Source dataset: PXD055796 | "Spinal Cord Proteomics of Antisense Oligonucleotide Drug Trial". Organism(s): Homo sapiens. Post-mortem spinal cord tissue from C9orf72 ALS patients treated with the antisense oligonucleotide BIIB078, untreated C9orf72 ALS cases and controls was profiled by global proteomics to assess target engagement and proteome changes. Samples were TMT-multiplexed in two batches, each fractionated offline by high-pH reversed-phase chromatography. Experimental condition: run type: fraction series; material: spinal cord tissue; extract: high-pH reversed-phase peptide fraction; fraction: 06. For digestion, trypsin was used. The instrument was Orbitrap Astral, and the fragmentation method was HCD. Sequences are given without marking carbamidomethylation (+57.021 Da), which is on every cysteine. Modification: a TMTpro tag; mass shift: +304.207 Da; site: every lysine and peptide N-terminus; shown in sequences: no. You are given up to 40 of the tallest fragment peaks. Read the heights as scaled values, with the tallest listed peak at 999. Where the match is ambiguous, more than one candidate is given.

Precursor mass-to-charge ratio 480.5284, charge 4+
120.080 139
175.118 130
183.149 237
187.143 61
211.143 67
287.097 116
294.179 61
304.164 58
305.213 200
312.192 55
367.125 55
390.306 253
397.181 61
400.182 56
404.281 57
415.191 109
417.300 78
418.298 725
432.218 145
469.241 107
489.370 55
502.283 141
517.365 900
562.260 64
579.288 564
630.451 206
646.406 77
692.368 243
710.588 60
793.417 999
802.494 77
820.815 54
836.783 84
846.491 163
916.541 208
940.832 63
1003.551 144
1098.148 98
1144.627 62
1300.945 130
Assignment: LVIN(deam)GNPITIFQER
Probability correct: 0.95
Could also be: none
Calculated monoisotopic mass: 1918.0849 Da; Precursor mass error: -0.2 ppm; Cleavages seen: 11 of 13; Species: Homo sapiens; Measured neutral mass: 1918.084 Da
Interpreted peaks:
y6 793.417
b2 517.365
b1 418.298
y4 579.288
a1 390.306
y5 692.368
int(PI-CO) 183.149
b6 916.541
b3 630.451
intact tag 305.213
y3 432.218
y8 1003.551
y8++ 502.283
immonium F 120.080
y1 175.118
int(N(deam)GN) 287.097
y3-NH3 415.191
b5 802.494
int(PI) 211.143
y4-NH3 562.260
int(PIT-H2O) 294.179
y2 304.164
int(IN(deam)GN) 400.182
a2 489.370
int(PIT) 312.192